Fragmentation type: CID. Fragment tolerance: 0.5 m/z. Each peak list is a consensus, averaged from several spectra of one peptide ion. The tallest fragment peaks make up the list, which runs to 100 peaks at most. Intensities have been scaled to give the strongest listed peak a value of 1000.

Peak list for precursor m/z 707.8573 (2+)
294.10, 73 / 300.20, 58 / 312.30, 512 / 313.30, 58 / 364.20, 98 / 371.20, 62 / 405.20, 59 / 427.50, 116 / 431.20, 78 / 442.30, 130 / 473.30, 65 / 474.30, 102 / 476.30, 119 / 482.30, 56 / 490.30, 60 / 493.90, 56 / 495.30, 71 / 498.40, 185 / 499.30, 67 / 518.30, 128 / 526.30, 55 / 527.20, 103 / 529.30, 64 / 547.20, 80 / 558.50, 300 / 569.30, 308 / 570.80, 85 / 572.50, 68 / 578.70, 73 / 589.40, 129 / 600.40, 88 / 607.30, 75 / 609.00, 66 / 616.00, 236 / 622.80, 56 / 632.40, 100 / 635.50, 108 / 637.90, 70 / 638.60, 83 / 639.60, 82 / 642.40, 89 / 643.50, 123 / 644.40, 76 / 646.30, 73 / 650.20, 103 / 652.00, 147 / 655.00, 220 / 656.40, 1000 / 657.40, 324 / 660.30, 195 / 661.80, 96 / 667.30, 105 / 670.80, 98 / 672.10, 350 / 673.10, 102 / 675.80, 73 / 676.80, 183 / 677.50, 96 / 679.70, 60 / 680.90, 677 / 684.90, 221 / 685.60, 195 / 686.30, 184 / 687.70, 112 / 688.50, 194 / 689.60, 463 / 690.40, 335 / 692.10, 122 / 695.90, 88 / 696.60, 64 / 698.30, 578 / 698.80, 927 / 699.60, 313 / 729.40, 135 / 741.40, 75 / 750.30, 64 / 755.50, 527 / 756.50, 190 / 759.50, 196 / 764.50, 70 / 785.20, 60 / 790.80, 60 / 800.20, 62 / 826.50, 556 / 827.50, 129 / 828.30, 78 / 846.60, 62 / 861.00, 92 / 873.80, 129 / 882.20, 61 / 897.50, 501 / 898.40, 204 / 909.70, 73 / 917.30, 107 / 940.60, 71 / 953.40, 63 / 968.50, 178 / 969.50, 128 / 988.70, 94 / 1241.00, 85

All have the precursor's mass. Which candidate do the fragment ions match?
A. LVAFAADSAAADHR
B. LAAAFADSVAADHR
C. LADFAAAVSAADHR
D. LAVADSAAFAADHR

Final answer: C, LADFAAAVSAADHR. The matched b and y ions number 11 for A, 12 for B, 20 for C and 11 for D.

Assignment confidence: confident, 99%
What each peak is:
* 656.40 = y6
* 698.80 = prec-H2O^2+
* 826.50 = y8
* 755.50 = y7
* 312.30 = y2
* 897.50 = y9
* 657.40 = y6 isotope
* 569.30 = y5
* 558.50 = y11^2+
* 616.00 = y12^2+
* 898.40 = y9 isotope
* 759.50 = b8
* 660.30 = b7
* 756.50 = y7 isotope
* 498.40 = y4
* 968.50 = y10
* 827.50 = y8 isotope
* 589.40 = b6
* 969.50 = y10 isotope
* 518.30 = b5
* 632.40 = a7
* 988.70 = b11
* 642.40 = b7-H2O
* 741.40 = b8-H2O
* 499.30 = y4 isotope
* 846.60 = b9
* 490.30 = a5
* 300.20 = b3